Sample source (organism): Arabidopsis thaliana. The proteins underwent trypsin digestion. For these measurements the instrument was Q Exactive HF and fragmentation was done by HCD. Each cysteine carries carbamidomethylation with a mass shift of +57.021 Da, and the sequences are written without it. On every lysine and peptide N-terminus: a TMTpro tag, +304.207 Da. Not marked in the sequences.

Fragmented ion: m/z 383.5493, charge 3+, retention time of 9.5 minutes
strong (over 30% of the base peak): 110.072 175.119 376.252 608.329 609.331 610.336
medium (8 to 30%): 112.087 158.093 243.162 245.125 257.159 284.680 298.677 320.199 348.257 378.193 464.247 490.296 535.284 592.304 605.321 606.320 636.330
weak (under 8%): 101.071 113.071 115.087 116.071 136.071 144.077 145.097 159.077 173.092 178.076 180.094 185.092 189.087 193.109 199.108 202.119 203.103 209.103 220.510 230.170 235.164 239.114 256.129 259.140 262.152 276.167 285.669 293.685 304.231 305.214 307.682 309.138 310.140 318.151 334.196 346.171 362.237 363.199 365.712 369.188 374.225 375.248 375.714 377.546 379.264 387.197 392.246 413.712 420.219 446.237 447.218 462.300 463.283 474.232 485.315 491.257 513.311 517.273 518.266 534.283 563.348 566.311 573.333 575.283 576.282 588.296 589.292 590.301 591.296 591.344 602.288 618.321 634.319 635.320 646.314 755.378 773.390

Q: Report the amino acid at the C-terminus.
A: It is arginine (R).

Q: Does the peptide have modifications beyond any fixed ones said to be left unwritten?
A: None to report.

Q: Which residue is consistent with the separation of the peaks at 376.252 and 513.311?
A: The peaks are 137.059 apart, matching histidine (H) with residue mass 137.059.

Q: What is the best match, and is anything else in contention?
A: AHTATTSR 99%

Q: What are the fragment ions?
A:
110.07,H immonium
112.09,R-NH3 immonium
145.10,TA-CO internal
158.09,y1-NH3
173.09,TA internal
175.12,y1
185.09,TT-H2O internal
189.09,TS internal
203.10,TT internal
239.11,HT internal
245.13,y2-NH3
257.16,b2 2+
259.14,y5-H2O 2+
262.15,y2
298.68,b3-H2O 2+
305.21,tag ion
307.68,b3 2+
334.20,b4-H2O 2+
346.17,y3-NH3
348.26,a1
363.20,y3
376.25,b1
377.55,parent-H2O 3+
378.19,y7-H2O 2+
387.20,y7 2+
446.24,y4-H2O
447.22,y4-NH3
464.25,y4
485.32,a2
513.31,b2
517.27,y5-H2O
535.28,y5
618.32,y6-H2O
636.33,y6
755.38,y7-H2O
773.39,y7

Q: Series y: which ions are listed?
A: y1, y2, y3, y4, y5, y6 and y7.

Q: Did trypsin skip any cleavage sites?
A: No missed sites.

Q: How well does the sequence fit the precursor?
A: From the calculated m/z, 383.5496, an error of -0.8 ppm follows.

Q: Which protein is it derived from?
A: Probable protein phosphatase 2C 26 (At2g30170, O64730), residues 125 to 132; the same sequence is also encoded elsewhere (other genes: 2).